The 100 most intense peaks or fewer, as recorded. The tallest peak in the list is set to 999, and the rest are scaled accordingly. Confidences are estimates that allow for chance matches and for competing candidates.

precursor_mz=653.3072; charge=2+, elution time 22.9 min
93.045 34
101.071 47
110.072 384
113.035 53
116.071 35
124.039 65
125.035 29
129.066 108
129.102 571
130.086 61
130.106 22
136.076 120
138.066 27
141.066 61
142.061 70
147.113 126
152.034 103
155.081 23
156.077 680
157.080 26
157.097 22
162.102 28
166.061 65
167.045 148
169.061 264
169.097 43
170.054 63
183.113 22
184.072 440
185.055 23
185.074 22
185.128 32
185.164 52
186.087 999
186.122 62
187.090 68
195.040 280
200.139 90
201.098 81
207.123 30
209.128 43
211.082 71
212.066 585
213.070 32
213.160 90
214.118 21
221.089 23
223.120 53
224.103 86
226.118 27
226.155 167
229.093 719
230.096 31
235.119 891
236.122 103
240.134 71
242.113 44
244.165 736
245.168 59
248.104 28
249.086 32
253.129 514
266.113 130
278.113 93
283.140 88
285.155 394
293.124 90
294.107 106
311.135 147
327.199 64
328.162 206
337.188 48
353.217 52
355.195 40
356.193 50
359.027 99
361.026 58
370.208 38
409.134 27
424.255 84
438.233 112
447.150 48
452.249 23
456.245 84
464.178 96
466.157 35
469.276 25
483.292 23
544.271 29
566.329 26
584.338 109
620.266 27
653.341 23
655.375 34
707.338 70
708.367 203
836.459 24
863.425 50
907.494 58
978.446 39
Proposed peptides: {"NNVDGVYNADPK": 0.99}
PTMs: none; Chemical formula: C55H84N16O21; Explained intensity: 31%; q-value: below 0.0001; Species: Priestia megaterium; Measured neutral mass: 1304.600 Da; Residues the ladder does not order: G5-V6, N8-D10
Assigned peaks:
129.102  y1-H2O
130.086  y1-NH3
130.106  y1-H2O isotope
136.076  imm(Y)
147.113  y1
201.098  a2
211.082  b2-H2O
212.066  b2-NH3
213.070  b2-NH3 isotope
226.155  y2-H2O
229.093  b2
230.096  b2 isotope
244.165  y2
245.168  y2 isotope
311.135  b3-NH3
328.162  b3
464.178  int YNAD
544.271  y5
707.338  y6
863.425  y8
978.446  y9

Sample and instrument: organism=Priestia megaterium NBRC 15308 = ATCC 14581. Sample details: strain: NBRC 15308 (ATCC 14581). Digested with trypsin. Source instrument: Q Exactive.